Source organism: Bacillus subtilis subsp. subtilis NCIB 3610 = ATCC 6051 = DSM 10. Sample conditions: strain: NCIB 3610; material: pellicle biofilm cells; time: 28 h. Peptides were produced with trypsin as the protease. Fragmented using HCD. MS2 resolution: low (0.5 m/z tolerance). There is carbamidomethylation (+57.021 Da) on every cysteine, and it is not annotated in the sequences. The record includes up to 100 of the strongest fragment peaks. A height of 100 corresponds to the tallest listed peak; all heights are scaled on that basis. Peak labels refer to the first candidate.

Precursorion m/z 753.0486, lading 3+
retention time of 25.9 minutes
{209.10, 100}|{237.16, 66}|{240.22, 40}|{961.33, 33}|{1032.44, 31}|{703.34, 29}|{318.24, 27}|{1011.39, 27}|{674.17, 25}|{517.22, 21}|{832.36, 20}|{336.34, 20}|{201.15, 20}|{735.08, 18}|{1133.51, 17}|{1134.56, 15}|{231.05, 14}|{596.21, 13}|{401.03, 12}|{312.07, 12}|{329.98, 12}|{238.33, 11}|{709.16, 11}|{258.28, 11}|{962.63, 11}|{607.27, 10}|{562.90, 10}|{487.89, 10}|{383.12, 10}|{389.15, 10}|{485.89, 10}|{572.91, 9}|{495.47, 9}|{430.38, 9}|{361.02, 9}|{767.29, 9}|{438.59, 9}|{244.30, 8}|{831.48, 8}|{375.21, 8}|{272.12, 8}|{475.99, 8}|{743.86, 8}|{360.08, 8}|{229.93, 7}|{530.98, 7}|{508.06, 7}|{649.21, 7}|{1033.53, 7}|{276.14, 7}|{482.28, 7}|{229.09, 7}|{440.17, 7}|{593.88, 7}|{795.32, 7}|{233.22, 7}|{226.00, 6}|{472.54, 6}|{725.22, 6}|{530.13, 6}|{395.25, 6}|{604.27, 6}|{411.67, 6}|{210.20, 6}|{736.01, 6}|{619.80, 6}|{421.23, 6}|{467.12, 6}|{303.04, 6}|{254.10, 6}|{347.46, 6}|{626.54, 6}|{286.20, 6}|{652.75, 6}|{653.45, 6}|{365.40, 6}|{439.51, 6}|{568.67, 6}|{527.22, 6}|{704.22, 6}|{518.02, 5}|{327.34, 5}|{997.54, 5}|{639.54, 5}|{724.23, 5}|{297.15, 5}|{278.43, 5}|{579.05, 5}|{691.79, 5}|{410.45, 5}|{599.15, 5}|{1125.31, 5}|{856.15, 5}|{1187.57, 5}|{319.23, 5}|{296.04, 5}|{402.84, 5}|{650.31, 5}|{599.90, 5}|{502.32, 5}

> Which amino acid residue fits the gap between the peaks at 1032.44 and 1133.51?
A gap of 101.07 fits threonine (T), residue mass 101.05.

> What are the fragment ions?
- 517.22: y4
- 703.34: y6
- 832.36: y7
- 1032.44: y9
- 1133.51: y10
- 653.45: y12++
- 767.29: y14++
- 831.48: y15++
- 1011.39: y18++
- 237.16: b2
- 467.12: b4
- 596.21: b5
- 724.23: b6
- 562.90: b10++
- 209.10: a2
- 961.33: y8 or y17++
- 518.02: y4 isotope
- 1033.53: y9 isotope

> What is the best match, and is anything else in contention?
* HVVMEKPMTATAEEGETLKR	very strong

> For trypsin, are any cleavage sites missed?
1 found, after K19.

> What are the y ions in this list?
y4, y6, y7, y9, y10, y12, y14, y15 and y18.